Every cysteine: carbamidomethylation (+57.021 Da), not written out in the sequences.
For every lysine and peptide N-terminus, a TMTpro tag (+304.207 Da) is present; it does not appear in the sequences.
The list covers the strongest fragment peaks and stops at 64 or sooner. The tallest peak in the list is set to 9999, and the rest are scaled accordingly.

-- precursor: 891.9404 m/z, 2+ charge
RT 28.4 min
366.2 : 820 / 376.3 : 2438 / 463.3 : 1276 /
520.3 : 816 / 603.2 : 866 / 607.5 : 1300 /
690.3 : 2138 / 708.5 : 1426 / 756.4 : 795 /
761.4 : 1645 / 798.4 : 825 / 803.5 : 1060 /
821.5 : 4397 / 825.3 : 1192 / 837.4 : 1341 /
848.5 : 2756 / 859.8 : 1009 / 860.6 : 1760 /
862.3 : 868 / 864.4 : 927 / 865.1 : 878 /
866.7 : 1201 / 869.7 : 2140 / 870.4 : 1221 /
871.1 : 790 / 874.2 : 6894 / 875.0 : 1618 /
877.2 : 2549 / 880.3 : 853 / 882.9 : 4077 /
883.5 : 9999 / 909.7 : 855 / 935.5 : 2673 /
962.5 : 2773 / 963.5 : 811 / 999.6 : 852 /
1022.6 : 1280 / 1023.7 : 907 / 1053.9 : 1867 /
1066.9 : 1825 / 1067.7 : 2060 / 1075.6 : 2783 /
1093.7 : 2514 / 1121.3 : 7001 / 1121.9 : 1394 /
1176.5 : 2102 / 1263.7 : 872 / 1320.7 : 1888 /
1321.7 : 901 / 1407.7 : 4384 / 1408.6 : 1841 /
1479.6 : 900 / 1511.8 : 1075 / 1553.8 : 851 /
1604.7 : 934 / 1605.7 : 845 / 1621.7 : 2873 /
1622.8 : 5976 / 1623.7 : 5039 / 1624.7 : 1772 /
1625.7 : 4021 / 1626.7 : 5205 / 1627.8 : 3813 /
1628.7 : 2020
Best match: ASGSTLNSASGNCPR, near certain, 99%
Monoisotopic mass: 1781.8651 Da
Backbone bonds with an ion: 11 of 14
Explained peaks: y5 (603.2), y6 (690.3), y7 (761.4), y8 (848.5), y9 (962.5), y10 (1075.6), y11 (1176.5), y12 (1263.7), y13 (1320.7), y14 (1407.7), b1 (376.3), b2 (463.3), b3 (520.3), b4 (607.5), b5 (708.5), b6 (821.5), b7 (935.5), b8 (1022.6), b9 (1093.7), b13 (1511.8), b13^2+ (756.4), b6-H2O (803.5), p-H2O^2+ (882.9), y9 M+1 (963.5), b8 M+1 (1023.7), y13 M+1 (1321.7), y14 M+1 (1408.6)

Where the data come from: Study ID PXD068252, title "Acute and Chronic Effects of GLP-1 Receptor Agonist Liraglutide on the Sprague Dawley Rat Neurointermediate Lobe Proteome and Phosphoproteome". Taxon: Rattus norvegicus. Sample details: material: neurointermediate lobe of pituitary; strain: Sprague Dawley; fraction: 12. The protein sample was treated with trypsin for digestion. Recorded with CID fragmentation (instrument: Orbitrap Fusion Lumos). Fragments were measured at unit resolution, so match them within 0.5 m/z.